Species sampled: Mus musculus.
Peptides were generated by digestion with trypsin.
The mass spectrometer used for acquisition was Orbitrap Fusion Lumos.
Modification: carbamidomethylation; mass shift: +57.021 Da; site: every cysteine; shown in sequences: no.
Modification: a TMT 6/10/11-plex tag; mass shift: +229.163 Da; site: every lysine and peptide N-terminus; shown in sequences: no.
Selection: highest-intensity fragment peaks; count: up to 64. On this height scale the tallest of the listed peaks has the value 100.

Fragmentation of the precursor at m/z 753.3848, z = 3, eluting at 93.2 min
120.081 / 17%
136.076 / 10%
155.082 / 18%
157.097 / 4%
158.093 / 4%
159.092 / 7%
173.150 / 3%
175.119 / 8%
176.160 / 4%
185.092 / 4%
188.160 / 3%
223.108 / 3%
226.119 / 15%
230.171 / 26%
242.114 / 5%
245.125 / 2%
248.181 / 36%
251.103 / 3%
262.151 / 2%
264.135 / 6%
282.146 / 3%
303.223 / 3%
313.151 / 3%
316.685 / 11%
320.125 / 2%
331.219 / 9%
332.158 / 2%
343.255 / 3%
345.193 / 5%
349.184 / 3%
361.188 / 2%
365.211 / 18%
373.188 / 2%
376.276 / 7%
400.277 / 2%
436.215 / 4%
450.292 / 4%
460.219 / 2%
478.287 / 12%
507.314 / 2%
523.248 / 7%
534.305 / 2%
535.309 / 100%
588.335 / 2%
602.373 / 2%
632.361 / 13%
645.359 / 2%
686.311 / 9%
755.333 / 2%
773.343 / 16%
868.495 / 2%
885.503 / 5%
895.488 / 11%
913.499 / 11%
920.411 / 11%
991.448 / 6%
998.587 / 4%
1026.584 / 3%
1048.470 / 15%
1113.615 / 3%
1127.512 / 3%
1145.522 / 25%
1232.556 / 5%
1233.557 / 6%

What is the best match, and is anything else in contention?
TFGPPPSLSPGAFSYSSSSR [99%]

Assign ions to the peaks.
y_1 +R 175.12; y_2 +S 262.15; y_3 +S 349.18; y_4 +S 436.22; y_5 +S 523.25; y_6 +Y 686.31; y_7 +S 773.34; y_8 +F 920.41; y_9 +A 991.45; y_10 +G 1048.47; y_11 +P 1145.52; y_12 +S 1232.56; b_1 +T 331.22; b_2 +F 478.29; b_3 +G 535.31; b_4 +P 632.36; b_7 +PPS 913.50; b_8 +L 1026.58; b_9 +S 1113.62; y_1-NH3 158.09; y_2-NH3 245.13; y_3-NH3 332.16; y_7-H2O 755.33; y_11-H2O 1127.51; b_7-H2O 895.49; a_1 303.22; a_2 450.29; a_3 507.31; a_7 885.50; a_8 998.59; int. GP 155.08; int. PS-CO 157.10; int. PS 185.09; int. SY-CO 223.11; int. PGA 226.12; int. SPG 242.11; int. SY 251.10; int. PPS-H2O 264.14; int. PPS 282.15; int. SPGA 313.15; int. PGAF 373.19; int. PGAFS 460.22; Imm-F 120.08; Imm-Y 136.08; tag ion 230.17; y_12 13C 1233.56

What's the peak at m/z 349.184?
Ion y_3 is the peak at m/z 349.184: the last 3 residues (SSR), charge 1+.